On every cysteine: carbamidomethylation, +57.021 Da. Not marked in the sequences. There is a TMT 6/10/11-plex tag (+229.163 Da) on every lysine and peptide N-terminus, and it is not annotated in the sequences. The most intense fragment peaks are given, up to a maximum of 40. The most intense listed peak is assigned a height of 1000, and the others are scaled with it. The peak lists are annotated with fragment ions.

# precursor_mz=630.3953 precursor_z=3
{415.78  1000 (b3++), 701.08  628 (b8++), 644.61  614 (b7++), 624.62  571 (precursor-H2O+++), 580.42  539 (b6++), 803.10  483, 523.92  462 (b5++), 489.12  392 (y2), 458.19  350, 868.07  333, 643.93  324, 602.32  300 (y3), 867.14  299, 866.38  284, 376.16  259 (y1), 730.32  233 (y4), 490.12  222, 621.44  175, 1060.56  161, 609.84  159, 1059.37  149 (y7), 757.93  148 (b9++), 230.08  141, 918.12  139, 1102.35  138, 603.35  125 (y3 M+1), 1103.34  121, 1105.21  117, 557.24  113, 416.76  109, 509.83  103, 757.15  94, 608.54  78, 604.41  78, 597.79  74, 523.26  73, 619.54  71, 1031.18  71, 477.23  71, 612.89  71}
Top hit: KQDSEIQILK
P(correct): 99%
Error: +2.0 ppm; Explained intensity: 55%; Bond coverage: 6 of 9; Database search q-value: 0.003; Precursor neutral mass: 1888.164 Da

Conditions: Taxon: Mus musculus. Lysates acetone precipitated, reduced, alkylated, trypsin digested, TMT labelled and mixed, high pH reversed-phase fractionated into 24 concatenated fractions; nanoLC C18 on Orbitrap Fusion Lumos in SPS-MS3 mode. Protease: trypsin. The peptide ions were fragmented by CID. Low-resolution MS/MS; allow 0.5 m/z on fragment masses.